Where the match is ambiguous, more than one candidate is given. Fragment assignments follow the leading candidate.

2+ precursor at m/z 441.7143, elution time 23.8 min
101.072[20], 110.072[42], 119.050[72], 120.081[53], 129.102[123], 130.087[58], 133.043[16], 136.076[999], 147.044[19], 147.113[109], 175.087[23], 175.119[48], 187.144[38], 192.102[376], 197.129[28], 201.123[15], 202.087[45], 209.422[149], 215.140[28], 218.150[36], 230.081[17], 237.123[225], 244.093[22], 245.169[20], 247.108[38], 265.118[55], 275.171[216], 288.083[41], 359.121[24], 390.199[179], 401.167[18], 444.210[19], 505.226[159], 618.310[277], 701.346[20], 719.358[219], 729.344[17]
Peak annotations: [(147.113, "y1 +K"), (218.150, "y2 +A"), (275.171, "y3 +G"), (390.199, "y4 +D"), (505.226, "y5 +D"), (618.310, "y6 +L"), (719.358, "y7 +T"), (265.118, "b2 +YT"), (129.102, "y1-H2O"), (130.087, "y1-NH3"), (201.123, "y2-NH3"), (701.346, "y7-H2O"), (247.108, "b2-H2O"), (237.123, "a2"), (187.144, "TL-CO internal"), (197.129, "TL-H2O internal"), (215.140, "TL internal"), (244.093, "DGA internal"), (288.083, "DDG internal"), (359.121, "DDGA internal"), (401.167, "LDDG internal"), (136.076, "imm(Y)")]
Match: YTLDDGAK
P(correct): 0.99
Elemental formula: C38H59N9O15
Calculated mass: 881.4131 Da
Mass error: +1.1 ppm
Matched intensity: 76%
Backbone bonds with an ion: 7 of 7
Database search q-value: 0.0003
Residues whose order the peaks leave open: none

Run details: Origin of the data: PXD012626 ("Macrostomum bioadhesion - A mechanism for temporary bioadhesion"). Taxonomy: Macrostomum lignano. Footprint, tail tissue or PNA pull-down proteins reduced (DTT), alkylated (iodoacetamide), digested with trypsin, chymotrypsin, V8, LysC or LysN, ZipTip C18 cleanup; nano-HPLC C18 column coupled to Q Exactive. The sample: strain: DV1; material: tail tissue; extract: deglycosylated. The enzyme used for digestion was trypsin. MS instrument: Q Exactive | fragmentation: HCD.